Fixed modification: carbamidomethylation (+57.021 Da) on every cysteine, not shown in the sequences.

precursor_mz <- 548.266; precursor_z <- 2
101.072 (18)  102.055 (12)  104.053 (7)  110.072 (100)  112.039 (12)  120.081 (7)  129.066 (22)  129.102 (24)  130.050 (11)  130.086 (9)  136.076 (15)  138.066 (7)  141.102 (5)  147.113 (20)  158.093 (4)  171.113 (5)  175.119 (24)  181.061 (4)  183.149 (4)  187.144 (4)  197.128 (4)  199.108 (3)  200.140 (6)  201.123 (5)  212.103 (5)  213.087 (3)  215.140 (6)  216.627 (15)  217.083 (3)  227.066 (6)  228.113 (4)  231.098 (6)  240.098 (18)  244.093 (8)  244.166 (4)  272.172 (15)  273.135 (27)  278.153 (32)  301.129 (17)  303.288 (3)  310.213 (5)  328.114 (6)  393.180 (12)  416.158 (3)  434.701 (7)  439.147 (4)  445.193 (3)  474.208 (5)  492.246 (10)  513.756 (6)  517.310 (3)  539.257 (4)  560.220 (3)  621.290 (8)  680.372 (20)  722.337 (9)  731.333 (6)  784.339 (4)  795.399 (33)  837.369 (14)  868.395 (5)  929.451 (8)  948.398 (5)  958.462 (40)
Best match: HYDYQTLR - confident, 99%
Modified residues: none
Chemical formula: C49H70N14O15
Monoisotopic mass: 1094.5145 Da
Matched intensity: 44%
Cleavages seen: 5 of 7
Protein match: FXYD domain-containing ion transport regulator 6 (FXYD6, Q9H0Q3)
Position in protein: 31-38
Organism: Homo sapiens
Observed mass: 1094.517 Da
Termini: one end was not made by the enzyme
Residues the ladder does not order: Q5-L7
Peak labels: Imm-Q (101.072); Imm-H (110.072); Imm-Y (136.076); y1-NH3 (158.093); y1 (175.119); a2 (273.135); b2 (301.129); int(YQT) (393.180); b3 (416.158); y4 (517.310); precursor-H2O 2+ (539.257); y5 (680.372); y6 (795.399); y7 (958.462)

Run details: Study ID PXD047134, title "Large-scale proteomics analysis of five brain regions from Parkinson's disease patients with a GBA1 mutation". The origin of the sample is Homo sapiens. Tissue lysed in 5% SDS, S-Trap digestion with trypsin, nanoUPLC C18 (T3 HSS) 150 min gradient, Q Exactive HFX, data-dependent acquisition Top20. Sample details: material: brain tissue; clinical group: idiopathic Parkinson's disease. For digestion, trypsin was used. Precursors were fragmented using HCD.